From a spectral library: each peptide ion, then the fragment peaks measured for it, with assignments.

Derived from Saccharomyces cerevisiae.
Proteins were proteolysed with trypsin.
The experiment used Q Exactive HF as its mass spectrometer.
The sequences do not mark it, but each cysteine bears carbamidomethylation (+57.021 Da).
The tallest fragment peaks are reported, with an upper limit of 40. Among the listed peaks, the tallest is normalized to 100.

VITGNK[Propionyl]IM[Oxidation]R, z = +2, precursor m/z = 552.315
131.081 : 1 | 136.076 : 1 | 140.107 : 4 | 143.118 : 4 | 144.102 : 1
175.119 : 8 (y1) | 185.165 : 27 (a2) | 212.334 : 3 | 213.160 : 12 (b2) | 215.139 : 2
258.156 : 2 (y2-CH4SO) | 322.154 : 3 (y2) | 356.191 : 1 (int GNK[Propionyl]) | 371.240 : 1 (y3-CH4SO) | 435.236 : 3 (y3)
457.242 : 3 (int TGNK[Propionyl]) | 555.358 : 3 (y4-CH4SO) | 619.354 : 2 (y4) | 635.283 : 2 | 647.338 : 1
669.409 : 5 | 726.426 : 25 (y6-CH4SO) | 728.330 : 1 | 771.856 : 2 | 772.344 : 1
790.419 : 12 (y6) | 810.441 : 2 | 827.475 : 100 (y7-CH4SO) | 846.432 : 1 | 874.442 : 1 (y7-NH3)
891.470 : 36 (y7) | 940.555 : 1 (y8-CH4SO)
Probability correct: 90%

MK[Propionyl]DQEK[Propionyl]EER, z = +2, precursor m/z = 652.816
104.053 : 15 (immonium M) | 110.072 : 11 | 120.081 : 2 | 129.102 : 12 | 136.076 : 6
140.107 : 57 | 147.077 : 1 | 147.113 : 3 | 149.075 : 2 | 155.081 : 2
157.134 : 3 | 175.119 : 16 (y1) | 213.403 : 5 | 246.127 : 2 | 268.164 : 2
298.097 : 2 | 299.142 : 2 (b2-NH3) | 300.155 : 6 (int K[Propionyl]D) | 304.161 : 9 (y2) | 315.177 : 2
316.170 : 10 (b2) | 431.195 : 5 (b3) | 433.204 : 5 (y3) | 600.296 : 2 (y4-NH3) | 617.328 : 16 (y4)
636.342 : 4 | 644.325 : 2 | 728.362 : 2 (y5-H2O) | 746.369 : 14 (y5) | 856.403 : 2
857.400 : 13 (y6-NH3) | 874.427 : 30 (y6) | 905.401 : 2 | 971.443 : 3 (y7-H2O) | 972.427 : 10 (y7-NH3)
989.454 : 100 (y7) | 1074.448 : 1 | 1173.572 : 13 (y8) | 1183.544 : 4 | 1304.677 : 22
Probability correct: 90%